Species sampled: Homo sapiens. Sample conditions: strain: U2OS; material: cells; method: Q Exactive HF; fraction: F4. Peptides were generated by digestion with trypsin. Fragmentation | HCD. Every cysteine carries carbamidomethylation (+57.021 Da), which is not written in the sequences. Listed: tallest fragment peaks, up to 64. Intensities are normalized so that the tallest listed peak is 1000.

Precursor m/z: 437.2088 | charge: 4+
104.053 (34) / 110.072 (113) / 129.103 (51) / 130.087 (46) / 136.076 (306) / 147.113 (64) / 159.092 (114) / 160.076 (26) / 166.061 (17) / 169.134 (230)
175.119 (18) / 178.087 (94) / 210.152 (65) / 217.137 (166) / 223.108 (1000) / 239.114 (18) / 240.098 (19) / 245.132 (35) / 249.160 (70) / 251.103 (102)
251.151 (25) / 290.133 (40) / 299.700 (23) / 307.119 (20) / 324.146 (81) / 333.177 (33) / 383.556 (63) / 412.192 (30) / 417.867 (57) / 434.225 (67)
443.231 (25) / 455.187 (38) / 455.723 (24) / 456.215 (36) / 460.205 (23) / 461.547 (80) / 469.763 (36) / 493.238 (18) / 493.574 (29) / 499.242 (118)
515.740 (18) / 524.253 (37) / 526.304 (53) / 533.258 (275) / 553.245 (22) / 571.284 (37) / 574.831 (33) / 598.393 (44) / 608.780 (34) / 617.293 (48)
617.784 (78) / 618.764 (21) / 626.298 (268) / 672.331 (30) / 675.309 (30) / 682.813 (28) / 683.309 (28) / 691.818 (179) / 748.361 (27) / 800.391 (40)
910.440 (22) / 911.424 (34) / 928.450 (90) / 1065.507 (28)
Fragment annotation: {"y1 +K": 147.113, "y3 +GE": 333.177, "y4 +T": 434.225, "y5 +H": 571.284, "y6 +T": 672.331, "y7 +Q": 800.391, "y8 +Q": 928.450, "y9 +H": 1065.507, "y9++": 533.258, "y10++ +W": 626.298, "y10+++": 417.867, "y11++ +M": 691.818, "y11+++": 461.547, "y12++ +L": 748.361, "y12+++": 499.242, "b2 +SY": 251.103, "y1-H2O": 129.103, "y1-NH3": 130.087, "y8-H2O": 910.440, "y8-NH3": 911.424, "y8-H2O++": 455.723, "y8-NH3++": 456.215, "y9-H2O++": 524.253, "y10-H2O++": 617.293, "y10-NH3++": 617.784, "y11-H2O++": 682.813, "y11-NH3++": 683.309, "a2": 223.108, "internal LM-CO": 217.137, "internal TH": 239.114, "internal LM": 245.132, "internal WH": 324.146, "internal MWH": 455.187, "imm(M)": 104.053, "imm(H)": 110.072, "imm(Y)": 136.076, "imm(W)": 159.092}
Top hit: SYLMWHQQTHTGEK [0.99]
Elemental formula: C77H112N22O23S | Error: +4.0 ppm | Share of listed intensity explained: 77% | Observed mass: 1744.806 Da | Order not fixed by the main ion series: S1-Y2, G12-E13